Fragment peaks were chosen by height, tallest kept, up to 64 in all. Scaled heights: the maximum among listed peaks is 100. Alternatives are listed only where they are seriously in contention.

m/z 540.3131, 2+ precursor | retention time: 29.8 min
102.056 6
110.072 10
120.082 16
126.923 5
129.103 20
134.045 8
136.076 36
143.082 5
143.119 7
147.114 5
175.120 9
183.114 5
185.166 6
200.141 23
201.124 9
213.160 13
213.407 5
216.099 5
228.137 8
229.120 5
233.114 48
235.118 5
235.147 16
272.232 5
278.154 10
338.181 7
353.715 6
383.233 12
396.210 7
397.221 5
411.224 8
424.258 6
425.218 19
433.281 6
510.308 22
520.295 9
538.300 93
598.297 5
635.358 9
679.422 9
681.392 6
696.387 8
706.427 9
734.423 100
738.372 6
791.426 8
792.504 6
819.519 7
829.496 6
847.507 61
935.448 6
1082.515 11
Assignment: SLSHLPVIVD, confident, 99%
Monoisotopic mass: 1078.6023 Da
Precursor error: +8.7 ppm
Intensity explained: 60%
Cleavages seen: 7 of 9
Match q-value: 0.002
Interpreted peaks: y1+ = 134.045; y2+ = 233.114; b2+ = 201.124; b4+ = 425.218; b5+ = 538.300; b6+ = 635.358; b7+ = 734.423; b8+ = 847.507; b8++ = 424.258; b2-H2O+ = 183.114; b5-H2O+ = 520.295; b8-H2O+ = 829.496; a4+ = 397.221; a5+ = 510.308; a7+ = 706.427; VI-CO internal = 185.166; VI internal = 213.160; LSH internal = 338.181; Imm-H = 110.072

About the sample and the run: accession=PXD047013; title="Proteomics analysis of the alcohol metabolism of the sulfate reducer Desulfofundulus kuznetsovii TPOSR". The sample was prepared from Desulfofundulus sp. TPOSR. The sample: strain: TPOSR (DSM 110707); genome: GCF_011393055.1; material: cells; treatment: lactate (20 mM) as electron donor; time: mid-exponential phase. Proteins were subjected to digestion with trypsin. Instrument: Orbitrap Exploris 480; fragmentation: HCD.